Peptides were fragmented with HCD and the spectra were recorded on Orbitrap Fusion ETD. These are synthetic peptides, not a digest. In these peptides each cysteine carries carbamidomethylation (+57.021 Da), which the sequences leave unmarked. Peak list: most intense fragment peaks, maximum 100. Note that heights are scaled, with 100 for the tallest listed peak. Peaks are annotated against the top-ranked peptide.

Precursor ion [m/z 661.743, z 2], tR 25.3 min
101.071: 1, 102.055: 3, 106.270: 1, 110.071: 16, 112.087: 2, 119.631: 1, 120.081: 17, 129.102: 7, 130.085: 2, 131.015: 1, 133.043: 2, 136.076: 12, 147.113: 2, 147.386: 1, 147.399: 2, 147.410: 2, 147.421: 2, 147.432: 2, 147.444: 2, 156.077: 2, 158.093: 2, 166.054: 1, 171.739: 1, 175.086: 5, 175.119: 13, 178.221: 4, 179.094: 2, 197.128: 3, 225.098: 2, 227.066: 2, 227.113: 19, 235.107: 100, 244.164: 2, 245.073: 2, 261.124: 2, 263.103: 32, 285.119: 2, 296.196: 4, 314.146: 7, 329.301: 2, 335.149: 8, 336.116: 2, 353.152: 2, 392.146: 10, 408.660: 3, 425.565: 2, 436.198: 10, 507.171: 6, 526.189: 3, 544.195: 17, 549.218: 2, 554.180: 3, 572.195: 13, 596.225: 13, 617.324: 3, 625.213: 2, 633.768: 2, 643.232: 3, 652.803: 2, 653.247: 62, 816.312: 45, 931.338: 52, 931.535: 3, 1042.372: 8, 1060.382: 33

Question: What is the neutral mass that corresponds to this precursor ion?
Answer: M = (m/z − 1.00728) × 2 = 1321.471 Da.

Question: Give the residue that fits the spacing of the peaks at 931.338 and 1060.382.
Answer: Observed 129.044, residue mass 129.043, matched to glutamate (E).

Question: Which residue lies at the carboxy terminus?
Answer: Arginine (R)

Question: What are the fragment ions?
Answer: y1+ +R (175.119); y2+ +C (335.149); y3+ +T (436.198); y4+ +C (596.225); y5+ +G (653.247); y6+ +Y (816.312); y6++ (408.660); y7+ +D (931.338); y8+ +E (1060.382); b2+ +DF (263.103); b3+ +E (392.146); b4+ +D (507.171); y1-NH3+ (158.093); y8-H2O+ (1042.372); a2+ (235.107); int(ED-H2O) (227.066); int(ED) (245.073); int(DYG) (336.116); imm. E (102.055); imm. R-NH3 (112.087); imm. F (120.081); imm. C(cam) (133.043); imm. Y (136.076)

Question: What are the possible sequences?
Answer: DFEDYGCTCR
Probability: 99%
Runners-up: n/a

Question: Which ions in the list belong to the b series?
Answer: b2, b3 and b4.

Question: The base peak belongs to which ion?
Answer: For m/z 235.107, the assignment is a2+: the first 2 residues (DF), charge 1+, minus CO.